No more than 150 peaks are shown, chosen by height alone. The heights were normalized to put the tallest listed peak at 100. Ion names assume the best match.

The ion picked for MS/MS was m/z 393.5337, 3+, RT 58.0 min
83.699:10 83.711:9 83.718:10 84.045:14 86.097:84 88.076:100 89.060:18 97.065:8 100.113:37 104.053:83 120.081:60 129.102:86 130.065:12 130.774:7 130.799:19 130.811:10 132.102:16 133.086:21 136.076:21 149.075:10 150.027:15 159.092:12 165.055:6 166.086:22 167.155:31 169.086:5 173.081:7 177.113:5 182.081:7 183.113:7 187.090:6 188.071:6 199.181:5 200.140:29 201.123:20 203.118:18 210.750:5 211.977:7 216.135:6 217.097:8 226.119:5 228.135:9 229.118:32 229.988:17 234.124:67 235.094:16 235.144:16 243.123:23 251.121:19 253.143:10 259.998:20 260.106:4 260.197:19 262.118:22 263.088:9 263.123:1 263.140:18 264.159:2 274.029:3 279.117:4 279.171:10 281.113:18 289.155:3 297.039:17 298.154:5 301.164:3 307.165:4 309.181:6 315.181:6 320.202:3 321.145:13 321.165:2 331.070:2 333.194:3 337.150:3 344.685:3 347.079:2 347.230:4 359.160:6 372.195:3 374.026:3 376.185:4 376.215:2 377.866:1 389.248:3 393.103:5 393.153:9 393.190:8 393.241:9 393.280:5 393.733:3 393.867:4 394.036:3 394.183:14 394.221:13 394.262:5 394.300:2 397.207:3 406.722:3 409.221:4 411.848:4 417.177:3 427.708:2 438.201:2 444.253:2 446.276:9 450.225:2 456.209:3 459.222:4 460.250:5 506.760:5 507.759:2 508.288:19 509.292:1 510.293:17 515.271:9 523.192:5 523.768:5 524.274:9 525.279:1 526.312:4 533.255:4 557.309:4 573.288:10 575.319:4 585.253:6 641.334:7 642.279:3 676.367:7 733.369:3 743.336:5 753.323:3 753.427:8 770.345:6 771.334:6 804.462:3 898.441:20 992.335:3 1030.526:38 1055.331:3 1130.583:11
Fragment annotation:
y1	132.102
y2	260.197
y3	446.276
y4	575.319
y5	676.367
y6	804.462
y7^2	460.250
y7^3	307.165
y8^2	524.274
b2	260.106
y4-H2O	557.309
y8-NH3	1030.526
y8-H2O^2	515.271
internal TEW	417.177
immonium E-H2O	84.045
immonium L/I	86.097
immonium M	104.053
immonium W	159.092
Proposed sequence: MQDKTEWKL (prob. 0.99)
PTMs: none
Theoretical neutral mass: 1177.5801 Da
Mass error: -0.7 ppm
Cleavages seen: 8 of 8
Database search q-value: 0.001
Stretches of unproven order: none

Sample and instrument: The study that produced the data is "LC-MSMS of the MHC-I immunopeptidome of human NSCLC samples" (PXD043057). The analysed material came from Homo sapiens. Experimental condition: material: lung tumor tissue; clinical group: non-small cell lung carcinoma; extract: MHC class I immunoprecipitation (W6/32), eluted peptides. Take into account that no protease digestion was applied to these peptides. Recorded on orbitrap.